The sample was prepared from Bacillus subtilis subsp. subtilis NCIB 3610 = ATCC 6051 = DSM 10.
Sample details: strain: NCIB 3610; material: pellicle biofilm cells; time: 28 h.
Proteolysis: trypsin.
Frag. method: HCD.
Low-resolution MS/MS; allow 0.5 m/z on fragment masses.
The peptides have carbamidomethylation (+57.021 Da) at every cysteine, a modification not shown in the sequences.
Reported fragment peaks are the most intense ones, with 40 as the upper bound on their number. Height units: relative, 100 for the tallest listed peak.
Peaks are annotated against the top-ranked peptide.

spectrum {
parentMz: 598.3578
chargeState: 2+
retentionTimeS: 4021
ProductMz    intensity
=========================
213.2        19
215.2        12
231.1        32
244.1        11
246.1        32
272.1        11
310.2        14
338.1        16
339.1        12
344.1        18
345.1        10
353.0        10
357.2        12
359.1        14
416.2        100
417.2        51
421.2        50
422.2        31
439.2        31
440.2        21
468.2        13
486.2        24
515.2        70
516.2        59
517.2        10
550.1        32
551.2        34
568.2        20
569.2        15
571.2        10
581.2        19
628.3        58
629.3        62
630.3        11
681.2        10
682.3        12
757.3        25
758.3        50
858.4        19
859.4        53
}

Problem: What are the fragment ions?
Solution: 416.2 = y4 | 515.2 = y5 | 628.3 = y6 | 421.2 = b4-H2O | 551.2 = b5-NH3 | 246.1 = y2 | 439.2 = b4 | 757.3 = y7 | 486.2 = y9++ | 568.2 = b5 | 858.4 = y8 | 338.1 = b3 | 359.1 = y3 | 310.2 = a3 | 681.2 = b6

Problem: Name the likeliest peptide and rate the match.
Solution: [Gln->pyro-Glu]-QLITEIVGLAR
Assignment confidence: secure, 99%

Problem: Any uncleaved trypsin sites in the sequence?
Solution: There are none.

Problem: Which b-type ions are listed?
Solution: b3, b4, b5 and b6.